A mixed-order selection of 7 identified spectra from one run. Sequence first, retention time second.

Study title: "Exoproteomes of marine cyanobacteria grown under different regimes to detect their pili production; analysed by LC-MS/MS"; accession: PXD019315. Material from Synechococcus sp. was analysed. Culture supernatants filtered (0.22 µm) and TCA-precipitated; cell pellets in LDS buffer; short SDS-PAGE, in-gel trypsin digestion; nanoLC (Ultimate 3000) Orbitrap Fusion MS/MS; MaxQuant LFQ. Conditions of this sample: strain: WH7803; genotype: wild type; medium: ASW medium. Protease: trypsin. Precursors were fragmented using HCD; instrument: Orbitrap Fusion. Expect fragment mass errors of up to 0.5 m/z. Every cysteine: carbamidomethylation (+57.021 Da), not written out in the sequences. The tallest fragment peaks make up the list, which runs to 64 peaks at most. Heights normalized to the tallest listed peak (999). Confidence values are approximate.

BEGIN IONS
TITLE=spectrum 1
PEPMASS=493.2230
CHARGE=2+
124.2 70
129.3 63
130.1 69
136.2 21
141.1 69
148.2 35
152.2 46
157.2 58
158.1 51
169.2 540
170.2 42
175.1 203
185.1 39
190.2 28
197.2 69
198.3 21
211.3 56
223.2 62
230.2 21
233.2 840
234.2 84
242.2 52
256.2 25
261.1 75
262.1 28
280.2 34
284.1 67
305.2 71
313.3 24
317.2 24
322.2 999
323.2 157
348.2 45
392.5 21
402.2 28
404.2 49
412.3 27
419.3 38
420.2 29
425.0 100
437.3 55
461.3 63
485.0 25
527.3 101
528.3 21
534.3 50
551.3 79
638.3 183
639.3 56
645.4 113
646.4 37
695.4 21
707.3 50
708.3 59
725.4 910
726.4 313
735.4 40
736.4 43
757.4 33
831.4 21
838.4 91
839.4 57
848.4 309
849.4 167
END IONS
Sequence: M[Oxidation]ISSNDFR
Posterior probability: 99%
What each peak is:
ion	m/z
y1-H2O	157.2
y1	175.1
a2	233.2
b2	261.1
y2-NH3	305.2
y2	322.2
b3	348.2
y3-H2O	419.3
y3	437.3
y4-NH3	534.3
y4	551.3
y5	638.3
y5 M+1	639.3
y6-H2O	707.3
y6-NH3	708.3
y6	725.4
y6 M+1	726.4
y7	838.4
y7 M+1	839.4
Elution time: 31.7 minutes

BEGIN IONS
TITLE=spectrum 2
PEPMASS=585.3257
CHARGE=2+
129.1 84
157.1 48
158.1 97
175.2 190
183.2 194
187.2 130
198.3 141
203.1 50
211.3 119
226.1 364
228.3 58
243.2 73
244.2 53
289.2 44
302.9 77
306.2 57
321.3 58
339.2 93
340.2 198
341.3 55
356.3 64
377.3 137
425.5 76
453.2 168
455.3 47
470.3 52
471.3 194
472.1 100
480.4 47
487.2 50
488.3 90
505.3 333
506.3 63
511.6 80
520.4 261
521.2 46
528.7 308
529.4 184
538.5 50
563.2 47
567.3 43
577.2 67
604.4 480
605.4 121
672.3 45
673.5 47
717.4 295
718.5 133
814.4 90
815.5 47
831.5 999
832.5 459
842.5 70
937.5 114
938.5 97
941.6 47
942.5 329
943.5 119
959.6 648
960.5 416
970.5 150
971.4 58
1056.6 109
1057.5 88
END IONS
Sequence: LPQNLVQAMR
Posterior probability: 99%
What each peak is:
ion	m/z
y1-H2O	157.1
y1-NH3	158.1
y1	175.2
a2	183.2
b2	211.3
y2-NH3	289.2
y5(2+)	302.9
y2	306.2
b3-H2O	321.3
b3	339.2
y3	377.3
b4	453.2
y8(2+)	480.4
y4-NH3	488.3
y4	505.3
y4 M+1	506.3
y9(2+)	528.7
y5	604.4
y5 M+1	605.4
y6	717.4
y6 M+1	718.5
y7-NH3	814.4
y7-NH3 M+1	815.5
y7	831.5
y7 M+1	832.5
y8-H2O	941.6
y8-NH3	942.5
y8-NH3 M+1	943.5
y8	959.6
y8 M+1	960.5
y9	1056.6
y9 M+1	1057.5
Elution time: 41.3 minutes

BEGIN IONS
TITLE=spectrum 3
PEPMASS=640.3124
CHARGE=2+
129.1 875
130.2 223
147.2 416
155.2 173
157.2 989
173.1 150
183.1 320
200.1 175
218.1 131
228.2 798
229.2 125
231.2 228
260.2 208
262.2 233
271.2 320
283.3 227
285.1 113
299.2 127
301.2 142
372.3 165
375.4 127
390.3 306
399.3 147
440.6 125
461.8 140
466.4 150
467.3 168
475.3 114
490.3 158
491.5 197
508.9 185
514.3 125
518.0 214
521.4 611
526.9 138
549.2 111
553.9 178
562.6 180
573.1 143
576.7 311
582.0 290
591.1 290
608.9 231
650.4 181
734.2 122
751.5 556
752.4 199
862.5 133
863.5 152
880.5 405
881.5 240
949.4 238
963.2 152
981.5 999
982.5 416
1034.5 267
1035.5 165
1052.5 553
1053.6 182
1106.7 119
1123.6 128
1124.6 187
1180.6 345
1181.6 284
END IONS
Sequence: VGAATETEMKDK
Posterior probability: 99%
What each peak is:
ion	m/z
a2	129.1
y1	147.2
b2	157.2
b3	228.2
y2	262.2
a4	271.2
b4	299.2
a5 or y3-H2O	372.3
y3	390.3
y8(2+)	491.5
y4	521.4
y9(2+)	526.9
y10(2+)	562.6
y11(2+)	591.1
y5	650.4
y6	751.5
y6 M+1	752.4
y7-NH3	863.5
y7	880.5
y7 M+1	881.5
y8	981.5
y8 M+1	982.5
y9	1052.5
y9 M+1	1053.6
y10	1123.6
y11	1180.6
y11 M+1	1181.6
Elution time: 25.9 minutes

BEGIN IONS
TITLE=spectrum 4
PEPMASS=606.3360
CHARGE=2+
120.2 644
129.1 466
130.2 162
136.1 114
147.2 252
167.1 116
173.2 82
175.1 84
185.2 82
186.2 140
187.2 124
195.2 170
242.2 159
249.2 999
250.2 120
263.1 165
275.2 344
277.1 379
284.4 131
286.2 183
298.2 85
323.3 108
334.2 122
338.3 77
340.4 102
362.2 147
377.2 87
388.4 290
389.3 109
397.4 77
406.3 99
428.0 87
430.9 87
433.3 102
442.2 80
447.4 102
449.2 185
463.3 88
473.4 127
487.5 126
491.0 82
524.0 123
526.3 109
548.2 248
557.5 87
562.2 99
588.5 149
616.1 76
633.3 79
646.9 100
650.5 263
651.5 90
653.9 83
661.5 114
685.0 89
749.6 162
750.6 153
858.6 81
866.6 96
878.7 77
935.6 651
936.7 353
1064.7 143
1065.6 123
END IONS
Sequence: FEGEVYVLKK
Posterior probability: 99%
What each peak is:
ion	m/z
y1-H2O	129.1
Y immonium	136.1
y1	147.2
a2	249.2
y2	275.2
b2	277.1
b3	334.2
y3	388.4
y3 M+1	389.3
b4	463.3
y4	487.5
b5	562.2
y5-NH3	633.3
y5	650.5
y5 M+1	651.5
y6	749.6
y7	878.7
y8	935.6
y8 M+1	936.7
y9	1064.7
Elution time: 35.9 minutes

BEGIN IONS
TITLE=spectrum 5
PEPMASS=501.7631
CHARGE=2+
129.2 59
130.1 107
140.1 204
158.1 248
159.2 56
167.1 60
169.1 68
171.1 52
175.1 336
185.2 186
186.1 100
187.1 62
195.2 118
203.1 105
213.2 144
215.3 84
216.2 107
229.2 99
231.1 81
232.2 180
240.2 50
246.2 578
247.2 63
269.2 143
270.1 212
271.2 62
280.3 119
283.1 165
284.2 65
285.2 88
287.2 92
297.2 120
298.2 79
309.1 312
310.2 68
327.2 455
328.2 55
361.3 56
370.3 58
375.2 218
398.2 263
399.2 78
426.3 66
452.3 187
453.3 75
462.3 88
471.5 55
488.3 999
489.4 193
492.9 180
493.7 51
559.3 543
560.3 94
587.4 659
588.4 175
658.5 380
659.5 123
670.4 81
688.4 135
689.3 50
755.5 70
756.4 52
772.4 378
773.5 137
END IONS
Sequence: ETNAVLEAR
Posterior probability: 99%
What each peak is:
ion	m/z
y1-NH3	158.1
y1	175.1
a2	203.1
b2-H2O	213.2
y2-NH3	229.2
b2	231.1
y2	246.2
b3-H2O	327.2
y3	375.2
b4-H2O	398.2
y4	488.3
y4 M+1	489.4
p-H2O(2+)	492.9
y5	587.4
y5 M+1	588.4
y6	658.5
y6 M+1	659.5
y7-NH3	755.5
y7	772.4
y7 M+1	773.5
Elution time: 31.4 minutes

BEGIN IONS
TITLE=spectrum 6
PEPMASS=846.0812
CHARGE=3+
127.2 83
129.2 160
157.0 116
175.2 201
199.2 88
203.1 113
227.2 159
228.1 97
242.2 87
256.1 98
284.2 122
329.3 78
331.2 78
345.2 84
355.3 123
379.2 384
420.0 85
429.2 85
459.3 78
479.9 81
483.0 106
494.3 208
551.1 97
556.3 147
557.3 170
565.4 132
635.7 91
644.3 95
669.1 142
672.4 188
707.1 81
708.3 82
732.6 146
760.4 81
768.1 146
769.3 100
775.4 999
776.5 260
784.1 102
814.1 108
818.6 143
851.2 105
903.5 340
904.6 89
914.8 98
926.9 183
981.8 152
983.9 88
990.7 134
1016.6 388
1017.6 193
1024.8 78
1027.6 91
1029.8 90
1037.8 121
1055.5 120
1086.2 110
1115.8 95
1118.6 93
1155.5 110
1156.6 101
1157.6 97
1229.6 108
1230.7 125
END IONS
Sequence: SDAGPEQTDTASFNVLKPLADGFR
Posterior probability: 99%
What each peak is:
ion	m/z
y1	175.2
b2	203.1
b3-H2O	256.1
b4	331.2
y3	379.2
y4	494.3
b6	557.3
y5	565.4
y13(2+)	732.6
y14(2+)	768.1
b8-NH3	769.3
y7	775.4
y7 M+1	776.5
y15(2+)	818.6
y8	903.5
y8 M+1	904.6
y17(2+)	926.9
y18(2+)	990.7
y9	1016.6
y9 M+1	1017.6
b11-H2O or y19(2+)	1055.5
y10	1115.8
y11	1229.6
Elution time: 48.4 minutes

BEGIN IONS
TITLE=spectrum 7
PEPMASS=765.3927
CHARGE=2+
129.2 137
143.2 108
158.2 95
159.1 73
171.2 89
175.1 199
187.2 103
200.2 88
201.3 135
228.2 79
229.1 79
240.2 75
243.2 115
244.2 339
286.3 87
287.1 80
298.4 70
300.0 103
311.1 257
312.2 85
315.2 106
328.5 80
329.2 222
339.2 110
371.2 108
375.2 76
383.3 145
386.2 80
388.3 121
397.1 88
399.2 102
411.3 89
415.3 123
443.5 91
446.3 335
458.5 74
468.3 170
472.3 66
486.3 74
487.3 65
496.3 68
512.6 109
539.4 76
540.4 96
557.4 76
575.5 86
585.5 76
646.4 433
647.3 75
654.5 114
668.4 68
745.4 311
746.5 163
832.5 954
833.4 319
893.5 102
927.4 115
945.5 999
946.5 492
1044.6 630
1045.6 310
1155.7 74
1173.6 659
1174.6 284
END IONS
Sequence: ADGLEVLSVAEAAER
Posterior probability: 99%
What each peak is:
ion	m/z
y1	175.1
b2	187.2
b3	244.2
y2-H2O	286.3
a4	329.2
b4-H2O	339.2
y3	375.2
y4	446.3
b5-H2O	468.3
b5	486.3
b6	585.5
y6	646.4
y6 M+1	647.3
y7	745.4
y7 M+1	746.5
y8	832.5
y8 M+1	833.4
y9	945.5
y9 M+1	946.5
y10	1044.6
y10 M+1	1045.6
y11	1173.6
y11 M+1	1174.6
Elution time: 49.2 minutes